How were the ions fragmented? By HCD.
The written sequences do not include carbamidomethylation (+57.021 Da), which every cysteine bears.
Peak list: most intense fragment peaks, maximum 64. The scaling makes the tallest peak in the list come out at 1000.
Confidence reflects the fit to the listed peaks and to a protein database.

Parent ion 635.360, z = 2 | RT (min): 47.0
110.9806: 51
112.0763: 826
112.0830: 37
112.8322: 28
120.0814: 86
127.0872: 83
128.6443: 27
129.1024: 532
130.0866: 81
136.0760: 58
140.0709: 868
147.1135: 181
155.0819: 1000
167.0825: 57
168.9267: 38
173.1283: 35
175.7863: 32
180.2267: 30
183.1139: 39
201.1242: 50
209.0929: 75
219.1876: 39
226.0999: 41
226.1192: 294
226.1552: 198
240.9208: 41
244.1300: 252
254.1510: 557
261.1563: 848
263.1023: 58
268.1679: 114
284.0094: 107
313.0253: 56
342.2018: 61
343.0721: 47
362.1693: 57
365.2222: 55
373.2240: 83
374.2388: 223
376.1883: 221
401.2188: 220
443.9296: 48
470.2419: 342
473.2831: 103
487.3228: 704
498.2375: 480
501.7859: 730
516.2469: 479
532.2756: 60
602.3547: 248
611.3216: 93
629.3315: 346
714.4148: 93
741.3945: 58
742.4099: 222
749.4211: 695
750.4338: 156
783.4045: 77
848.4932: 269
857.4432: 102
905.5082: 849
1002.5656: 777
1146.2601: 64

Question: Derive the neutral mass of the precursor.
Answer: Taking the proton mass 1.00728 off the m/z and then multiplying by 2 gives 1268.705 Da.

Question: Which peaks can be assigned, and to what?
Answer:
a1: 112.0763
immonium F: 120.0814
int PG-CO: 127.0872
y1-H2O: 129.1024
y1-NH3: 130.0866
b1: 140.0709
y1: 147.1135
int PG: 155.0819
int KP: 226.1552
y2-NH3: 244.1300
int PGV: 254.1510
y2: 261.1563
int FD: 263.1023
b2: 268.1679
int DLI: 342.2018
int VFD: 362.1693
b3: 365.2222
y3: 374.2388
int FDL: 376.1883
int PGVF: 401.2188
y4: 487.3228
y9++: 501.7859
int PGVFD: 516.2469
y5: 602.3547
int PGVFDL: 629.3315
y6: 749.4211
b7: 783.4045
y7: 848.4932
y8: 905.5082
y9: 1002.5656

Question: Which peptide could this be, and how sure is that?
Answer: (+42.01)-PKPGVFDLINK (confidence 0.90)